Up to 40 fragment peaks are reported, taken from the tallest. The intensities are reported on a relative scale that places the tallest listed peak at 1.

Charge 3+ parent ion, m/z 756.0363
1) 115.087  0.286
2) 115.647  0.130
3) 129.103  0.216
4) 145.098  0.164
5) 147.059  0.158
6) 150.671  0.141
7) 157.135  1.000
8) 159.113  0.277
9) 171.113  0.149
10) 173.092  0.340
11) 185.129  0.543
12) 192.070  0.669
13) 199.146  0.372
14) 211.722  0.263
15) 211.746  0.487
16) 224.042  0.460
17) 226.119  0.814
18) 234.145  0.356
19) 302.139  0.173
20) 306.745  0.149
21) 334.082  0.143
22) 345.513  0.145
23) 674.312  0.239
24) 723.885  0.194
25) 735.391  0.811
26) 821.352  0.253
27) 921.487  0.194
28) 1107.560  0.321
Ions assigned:
157.135,a2
735.391,y7
185.129,b2
234.145,y2
1107.560,y11
821.352,b7
674.312,b6
129.103,y1-H2O
921.487,y9
Shortlist:
- AIEQMTM(ox)PQLGESVTEGTISK (65%)
- AIEQM(ox)TMPQLGESVTEGTISK (25%)
The peaks do not settle the modification site.
From protein: Lipoamide acyltransferase component of branched-chain alpha-keto acid dehydrogenase complex (bfmBB, P37942)
Location: 2-22
Taxon: Bacillus subtilis
Measured neutral mass: 2265.087 Da

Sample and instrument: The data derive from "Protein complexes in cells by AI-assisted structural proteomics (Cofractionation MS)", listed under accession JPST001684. Organism of origin: Bacillus subtilis subsp. subtilis str. 168. Sample details: strain: 168. Proteins were subjected to digestion with trypsin. Instrument: Q Exactive.